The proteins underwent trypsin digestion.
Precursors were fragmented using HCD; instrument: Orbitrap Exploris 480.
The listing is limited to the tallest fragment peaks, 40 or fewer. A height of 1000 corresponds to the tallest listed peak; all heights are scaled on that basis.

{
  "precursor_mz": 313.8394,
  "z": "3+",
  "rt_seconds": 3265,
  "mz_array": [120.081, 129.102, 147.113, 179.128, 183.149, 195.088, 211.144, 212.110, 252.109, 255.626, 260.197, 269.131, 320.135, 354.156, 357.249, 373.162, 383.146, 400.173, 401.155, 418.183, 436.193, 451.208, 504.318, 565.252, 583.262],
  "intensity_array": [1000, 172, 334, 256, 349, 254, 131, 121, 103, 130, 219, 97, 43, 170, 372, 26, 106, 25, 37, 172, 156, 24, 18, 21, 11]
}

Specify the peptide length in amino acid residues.
Residue count: 9.

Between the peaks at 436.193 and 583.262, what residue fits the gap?
The gap equals 147.069 and corresponds to phenylalanine (F), which has a residue mass of 147.068.

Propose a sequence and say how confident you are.
1. GHGPSFPLK (99%)

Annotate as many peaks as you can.
147.113 y1
260.197 y2
357.249 y3
179.128 y3 2+
504.318 y4
195.088 b2
252.109 b3
436.193 b5
583.262 b6
129.102 y1-H2O
418.183 b5-H2O
565.252 b6-H2O
183.149 int. PL-CO
211.144 int. PL
120.081 F immonium

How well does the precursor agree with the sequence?
The error is -1.1 ppm, given a calculated m/z of 313.8397.